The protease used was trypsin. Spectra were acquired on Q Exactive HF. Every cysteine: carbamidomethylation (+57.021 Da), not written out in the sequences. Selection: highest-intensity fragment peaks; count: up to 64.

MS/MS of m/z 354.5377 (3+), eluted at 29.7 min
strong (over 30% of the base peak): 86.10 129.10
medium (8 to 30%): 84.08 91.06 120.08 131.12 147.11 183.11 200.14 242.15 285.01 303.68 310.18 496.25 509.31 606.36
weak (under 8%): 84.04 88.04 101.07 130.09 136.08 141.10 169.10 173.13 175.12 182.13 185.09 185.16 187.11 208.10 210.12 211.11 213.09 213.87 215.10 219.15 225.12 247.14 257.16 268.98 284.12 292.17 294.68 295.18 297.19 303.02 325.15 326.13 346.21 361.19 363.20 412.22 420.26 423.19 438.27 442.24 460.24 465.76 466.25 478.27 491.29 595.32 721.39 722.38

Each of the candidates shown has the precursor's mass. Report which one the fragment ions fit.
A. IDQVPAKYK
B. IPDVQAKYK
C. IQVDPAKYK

C
For the b and y ions, the match counts are 6 for A, 4 for B and 9 for C.

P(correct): 99%
Fragment annotation: Imm-Q-NH3 (84.04), Imm-K-NH3 (84.08), Imm-L/I (86.10), Imm-D (88.04), Imm-Q (101.07), y1-H2O+ (129.10), y1-NH3+ (130.09), Imm-Y (136.08), PA-CO internal (141.10), y1+ (147.11), PA internal (169.10), DP-CO internal (185.09), VD-CO internal (187.11), AK internal (200.14), DP internal (213.09), VD internal (215.10), b2-NH3+ (225.12), b2+ (242.15), DPA internal (284.12), y2-H2O+ (292.17), PAK internal (297.19), y5++ (303.68), y2+ (310.18), y6++ (361.19), AKY internal (363.20), y3-H2O+ (420.26), y3+ (438.27), y8-H2O++ (465.76), y8-NH3++ (466.25), y4-H2O+ (491.29), y4+ (509.31), y5+ (606.36), y6+ (721.39)